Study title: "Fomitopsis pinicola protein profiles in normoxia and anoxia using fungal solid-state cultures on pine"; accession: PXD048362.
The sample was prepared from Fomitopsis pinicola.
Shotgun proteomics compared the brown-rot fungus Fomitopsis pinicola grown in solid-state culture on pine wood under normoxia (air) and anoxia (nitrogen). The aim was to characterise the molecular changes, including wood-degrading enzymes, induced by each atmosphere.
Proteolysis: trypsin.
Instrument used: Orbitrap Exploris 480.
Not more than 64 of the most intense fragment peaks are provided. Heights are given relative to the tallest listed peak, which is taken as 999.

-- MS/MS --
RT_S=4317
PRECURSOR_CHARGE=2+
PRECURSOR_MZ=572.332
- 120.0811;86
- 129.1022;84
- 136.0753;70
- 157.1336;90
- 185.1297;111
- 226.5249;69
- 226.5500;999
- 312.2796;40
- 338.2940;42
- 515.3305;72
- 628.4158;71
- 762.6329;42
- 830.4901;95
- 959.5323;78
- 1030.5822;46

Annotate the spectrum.
515.3305: y4
628.4158: y5
830.4901: y7
959.5323: y8
1030.5822: y9
185.1297: b2
157.1336: a2

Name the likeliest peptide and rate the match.
- LAEAMLLNLR, 99%